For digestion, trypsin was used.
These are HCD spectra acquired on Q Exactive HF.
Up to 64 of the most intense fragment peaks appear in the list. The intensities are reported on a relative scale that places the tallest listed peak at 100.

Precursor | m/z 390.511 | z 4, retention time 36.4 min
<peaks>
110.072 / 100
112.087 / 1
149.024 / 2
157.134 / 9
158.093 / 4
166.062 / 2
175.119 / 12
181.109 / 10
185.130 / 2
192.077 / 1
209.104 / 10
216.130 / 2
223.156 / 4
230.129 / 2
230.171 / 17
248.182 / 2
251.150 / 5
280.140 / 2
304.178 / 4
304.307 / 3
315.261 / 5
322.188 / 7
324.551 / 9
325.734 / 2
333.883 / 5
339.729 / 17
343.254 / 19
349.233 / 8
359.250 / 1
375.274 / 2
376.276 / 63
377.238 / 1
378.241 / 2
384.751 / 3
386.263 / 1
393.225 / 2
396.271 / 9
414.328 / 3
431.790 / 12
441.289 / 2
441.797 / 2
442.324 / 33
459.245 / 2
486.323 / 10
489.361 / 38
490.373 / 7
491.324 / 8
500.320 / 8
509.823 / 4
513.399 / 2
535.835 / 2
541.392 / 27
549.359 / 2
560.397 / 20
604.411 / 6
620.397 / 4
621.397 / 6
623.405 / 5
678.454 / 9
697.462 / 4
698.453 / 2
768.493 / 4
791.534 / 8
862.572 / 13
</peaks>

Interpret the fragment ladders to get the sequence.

The precursor is at m/z 390.511, its charge is 4+, and its neutral mass is 1558.015 Da.

y ladder as read from the C-terminus, with water plus a proton (19.018) as the base:
y1 376.276: +357.258 = K(+229.16)
y2 489.361: +113.085 = L/I
y3 560.397: +71.036 = A
y4 697.462: +137.065 = H
y5 768.493: +71.031 = A
Last y ion to MH+: 790.53 = a gap, left open

b ions: N-terminus first, starting mass one proton (1.007):
b1 343.254: +342.247 = L/I with the terminal +229.16
b2 442.324: +99.070 = V
b3 541.392: +99.068 = V
b4 678.454: +137.062 = H
b5 791.534: +113.080 = L/I
b6 862.572: +71.038 = A

So the match is [TMT6plex]-IVVHLAHALK[TMT6plex], and its mass works out to 1558.012 Da. Note that the steps do not separate L from I.

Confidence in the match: 99%
Assignments:
m/z 110.07: imm H
m/z 376.28: y_1
m/z 489.36: y_2
m/z 442.32: b_2
m/z 541.39: b_3
m/z 560.40: y_3
m/z 343.25: b_1
m/z 230.17: cleaved tag
m/z 339.73: b_4++
m/z 862.57: b_6
m/z 431.79: b_6++
m/z 209.10: internal AH
m/z 181.11: internal AH-CO
m/z 157.13: internal LA-CO
m/z 396.27: b_5++
m/z 678.45: b_4
m/z 500.32: b_7++
m/z 349.23: y_4++
m/z 791.53: b_5
m/z 322.19: internal HLA
m/z 315.26: a_1
m/z 251.15: internal HL
m/z 333.88: b_7+++
m/z 697.46: y_4
m/z 509.82: y_7++
m/z 768.49: y_5
m/z 223.16: internal HL-CO
m/z 384.75: y_5++
m/z 414.33: a_2
m/z 535.84: b_8++
m/z 441.29: y_6++
m/z 280.14: internal AHA
m/z 393.23: internal LAHA
m/z 513.40: a_3
m/z 185.13: internal LA
m/z 459.25: internal HLAH
m/z 359.25: y_1-NH3